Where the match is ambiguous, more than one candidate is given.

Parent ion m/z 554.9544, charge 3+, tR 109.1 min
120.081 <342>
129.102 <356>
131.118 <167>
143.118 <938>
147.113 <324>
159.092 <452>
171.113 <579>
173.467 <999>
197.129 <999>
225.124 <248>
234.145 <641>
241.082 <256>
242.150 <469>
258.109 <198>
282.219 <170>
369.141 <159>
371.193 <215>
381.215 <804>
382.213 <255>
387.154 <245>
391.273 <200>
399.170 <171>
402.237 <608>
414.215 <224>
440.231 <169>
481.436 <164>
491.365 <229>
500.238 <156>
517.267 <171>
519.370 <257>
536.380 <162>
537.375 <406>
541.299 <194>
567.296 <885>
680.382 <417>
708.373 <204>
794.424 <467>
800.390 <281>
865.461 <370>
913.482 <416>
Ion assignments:
120.081 imm F
129.102 y1-H2O
143.118 a2
147.113 y1
159.092 imm W
171.113 b2
234.145 y2
242.150 internal LQ
258.109 internal QE
369.141 internal QEE-H2O
371.193 internal LQE
381.215 y3
387.154 internal QEE
414.215 internal NLW
500.238 internal LQEE
541.299 b5
567.296 y4
680.382 y5
794.424 y6
865.461 y7
Candidates:
#1 AVLQEEQANLWFSK, 0.99
PTMs: none
Calculated mass: 1661.8413 Da
Share of listed intensity explained: 56%
Bond coverage: 9 of 13
Source protein: pre-rRNA 2'-O-ribose RNA methyltransferase FTSJ3 (FTSJ3, Q8IY81)
Organism: Homo sapiens
Order taken from the database: A1-V2, L3-E5, E6-Q7

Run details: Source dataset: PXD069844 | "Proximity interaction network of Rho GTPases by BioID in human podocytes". Sample source (organism): Homo sapiens. Sample details: material: immortalized podocytes, streptavidin pulldown. Protein digestion was performed with trypsin. Spectra from Orbitrap Fusion.